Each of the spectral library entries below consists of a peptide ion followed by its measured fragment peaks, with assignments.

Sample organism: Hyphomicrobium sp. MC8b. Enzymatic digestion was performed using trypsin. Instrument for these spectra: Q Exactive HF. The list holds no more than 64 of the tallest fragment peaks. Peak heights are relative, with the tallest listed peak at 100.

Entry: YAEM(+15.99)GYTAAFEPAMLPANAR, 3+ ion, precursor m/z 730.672
157.133 | 4%
158.092 | 3% y1-NH3
159.091 | 3%
169.097 | 36% int. PA
169.134 | 3%
175.119 | 25% y1
183.149 | 6% int. LP-CO
185.165 | 12%
186.088 | 2% int. AN
186.123 | 3%
191.117 | 3% int. AF-CO
197.129 | 3%
201.123 | 3%
207.113 | 2% a2
211.143 | 3% int. LP
217.135 | 3%
219.113 | 3% int. AF
221.128 | 20%
227.102 | 6% int. EP
235.107 | 6% b2
242.149 | 3%
244.129 | 3% int. TAA
244.164 | 3%
249.123 | 10% int. FE-CO
258.109 | 3%
264.648 | 7% y5 2+
277.088 | 4% int. EM(+15.99)
277.117 | 9% int. FE
283.139 | 7% int. PAN
300.135 | 18%
335.169 | 3%
343.171 | 3% y3-NH3
354.172 | 7%
384.188 | 13%
385.229 | 3%
413.231 | 7%
431.234 | 4% y4
443.175 | 3%
451.163 | 3%
461.269 | 2%
468.254 | 3%
470.755 | 3% y9 2+
494.233 | 3%
511.262 | 16% y5-NH3
528.289 | 100% y5
624.341 | 3% y6-NH3
641.370 | 22% y6
650.348 | 3%
652.319 | 3%
712.323 | 2%
713.321 | 3%
772.412 | 28% y7
782.392 | 3%
814.290 | 4%
818.421 | 3%
843.452 | 20% y8
885.336 | 3% b8-H2O
892.515 | 3%
903.355 | 4% b8
910.393 | 2% b9-CH4SO
940.505 | 77% y9
974.392 | 6% b9
1003.529 | 7%
1069.548 | 3% y10
Certainty: firm

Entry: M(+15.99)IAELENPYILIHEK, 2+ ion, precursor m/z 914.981
129.102 | 20% y1-H2O
130.032 | 4%
130.086 | 5% y1-NH3
136.076 | 46% imm Y
141.102 | 11%
147.112 | 4% y1
169.096 | 4%
169.134 | 32%
171.112 | 7%
172.071 | 6%
175.119 | 4%
197.129 | 6% b2-CH4SO
201.087 | 11% int. AE
227.102 | 6%
232.140 | 7%
233.132 | 100% a2
240.134 | 14%
244.092 | 4% int. EN
249.096 | 4% int. HE-H2O
258.146 | 6% y2-H2O
261.126 | 54% b2
267.109 | 18% int. HE
267.148 | 12%
268.163 | 14% b3-CH4SO
276.155 | 4% y2
285.119 | 5%
293.112 | 4%
295.144 | 7%
314.170 | 6% int. IAE
326.209 | 5%
332.164 | 48% b3
357.173 | 4% int. LEN
357.250 | 12%
364.235 | 5% int. LIH
374.208 | 17% int. PYI
380.190 | 4% int. IHE
395.205 | 6% y3-H2O
397.210 | 6% b4-CH4SO
413.162 | 4%
413.215 | 58% y3
414.210 | 11%
454.303 | 44%
461.206 | 18% b4
462.216 | 5%
487.292 | 13% int. PYIL
493.270 | 4%
526.300 | 17% y4
574.284 | 5% b5
599.282 | 4%
614.378 | 5%
639.378 | 24% y5
640.391 | 5%
646.329 | 5%
737.425 | 13%
752.467 | 6% y6
1012.584 | 36% y8
1126.618 | 15% y9
1128.603 | 5%
1171.585 | 13%
1238.629 | 5% y10-NH3
1255.666 | 15% y10
1368.734 | 12% y11
1497.771 | 5% y12
1568.826 | 11% y13
Certainty: firm

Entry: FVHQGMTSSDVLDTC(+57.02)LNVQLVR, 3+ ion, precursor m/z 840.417
173.128 | 11%
175.119 | 54% y1
185.165 | 14% int. VL-CO
186.124 | 11%
201.124 | 7%
213.008 | 8%
213.160 | 11% int. VL
217.082 | 13% int. DT
219.149 | 8% a2
228.135 | 7% int. LN
246.127 | 12%
262.085 | 9% int. TC(+57.02)
266.124 | 21% int. HQ
270.108 | 11%
272.089 | 8%
274.187 | 21% y2
327.129 | 9%
359.101 | 7%
384.203 | 31% b3
387.271 | 30% y3
398.202 | 9%
454.183 | 8% int. HQGM
458.260 | 8%
498.301 | 7% y4-NH3
512.263 | 18% b4
515.329 | 48% y4
537.228 | 8%
545.734 | 10% b10 2+
569.283 | 15% b5
614.400 | 35% y5
625.333 | 9%
627.392 | 16%
700.324 | 25% b6
711.412 | 9% y6-NH3
728.443 | 100% y6
739.399 | 8%
783.357 | 12% b7-H2O
801.371 | 13% b7
844.319 | 23%
888.403 | 8% b8
943.389 | 13%
1001.556 | 61% y8
1018.492 | 9%
1056.542 | 14%
1072.451 | 11% b10-H2O
1085.570 | 7% y9-NH3
1090.460 | 78% b10
1102.603 | 56% y9
1161.534 | 10% a11
1184.644 | 50%
1189.529 | 39% b11
1191.528 | 11%
1199.613 | 17% y10-H2O
1200.621 | 19% y10-H2O isotope
1217.634 | 81% y10
1220.627 | 7%
1302.621 | 14% b12
1303.601 | 8%
1312.694 | 7% y11-H2O
1313.693 | 11% y11-NH3
1330.711 | 27% y11
1332.709 | 9%
1417.641 | 8% b13
1418.636 | 9% b13 isotope
Certainty: firm

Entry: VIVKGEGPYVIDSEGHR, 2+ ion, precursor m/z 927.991
129.102 | 84%
175.119 | 23% y1
185.165 | 62% a2
213.160 | 87% b2
213.696 | 24%
228.171 | 44% int. VK
369.198 | 22% y3
585.272 | 83% y5
700.299 | 19% y6
772.372 | 19% y14 2+
772.886 | 18%
813.385 | 19% y7
912.465 | 13% y8
1172.577 | 19% y10
1173.554 | 15%
1229.588 | 80% y11
1415.657 | 100% y13
1543.730 | 23% y14
Certainty: firm

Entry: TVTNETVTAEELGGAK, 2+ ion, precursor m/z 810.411
128.107 | 3%
129.066 | 3% int. GA
129.102 | 10% y1-H2O
147.113 | 8% y1
171.077 | 3%
173.092 | 2% int. TA
173.129 | 100% a2
181.060 | 4%
183.114 | 3% b2-H2O
198.087 | 7% int. TN-H2O
199.072 | 4%
201.123 | 39% b2
212.800 | 9%
216.098 | 34% int. TN
218.150 | 2% y2
226.082 | 3% int. NE-H2O
244.094 | 12% int. NE
259.091 | 2% int. EE
275.171 | 8% y3
284.160 | 4% b3-H2O
302.171 | 10% b3
305.138 | 2%
310.102 | 3%
327.130 | 12% int. TNE-H2O
328.115 | 4%
330.131 | 2% int. AEE
332.193 | 35% y4
345.140 | 16% int. TNE
383.155 | 3%
398.199 | 3% b4-H2O
399.189 | 3% b4-NH3
411.152 | 11%
428.176 | 14%
429.164 | 3%
431.175 | 3% int. TAEE
445.277 | 28% y5
446.190 | 5% int. TNET
510.220 | 8%
527.248 | 4% b5-H2O
528.237 | 2% b5-NH3
545.260 | 6% b5
574.318 | 19% y6
593.256 | 4%
611.265 | 3%
613.281 | 3%
628.296 | 3% b6-H2O
703.364 | 18% y7
774.398 | 26% y8
875.260 | 3%
875.449 | 72% y9
974.520 | 34% y10
975.510 | 12%
1057.558 | 3% y11-H2O
1075.567 | 35% y11
1186.587 | 4% y12-H2O
1204.602 | 11% y12
1318.632 | 9% y13
1419.693 | 9% y14
Certainty: firm